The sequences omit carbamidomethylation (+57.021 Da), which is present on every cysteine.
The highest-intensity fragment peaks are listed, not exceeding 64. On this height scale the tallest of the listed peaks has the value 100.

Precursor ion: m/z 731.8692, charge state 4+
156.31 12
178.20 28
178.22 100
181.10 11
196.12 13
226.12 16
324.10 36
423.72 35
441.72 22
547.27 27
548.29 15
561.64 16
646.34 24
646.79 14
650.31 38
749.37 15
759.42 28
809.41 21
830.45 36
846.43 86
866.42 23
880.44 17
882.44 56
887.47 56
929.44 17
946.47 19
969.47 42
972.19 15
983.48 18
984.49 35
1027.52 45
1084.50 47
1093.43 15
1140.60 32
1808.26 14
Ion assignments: 423.72 is y7++ | 548.29 is y10-H2O++ | 650.31 is y5 | 749.37 is y6 | 846.43 is y7 | 929.44 is b7-NH3 | 946.47 is b7 | 983.48 is b17++
Assignment: TK[GG]ECTIVPSNHYGPIPGIPVGTMWR - 60%
Precursor neutral mass: 2923.448 Da
Likely co-fragmented peptide: YFHVVIAGPQDSPFEGGTFK, charge 3, m/z 732.70; its peaks: 547.27 is b4 | 646.34 is b5 | 759.42 is b6 | 830.45 is b7 | 882.44 is y8 | 887.47 is b8 | 969.47 is y9 | 1084.50 is y10

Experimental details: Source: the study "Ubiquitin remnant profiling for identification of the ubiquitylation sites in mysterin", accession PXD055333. The biological source of the sample is Homo sapiens. Experimental condition: strain: HEK293T; material: cells; extract: K-ε-GG ubiquitin remnant peptide enrichment. Digested with trypsin. The spectra come from Orbitrap Fusion Lumos, and fragmentation was by HCD.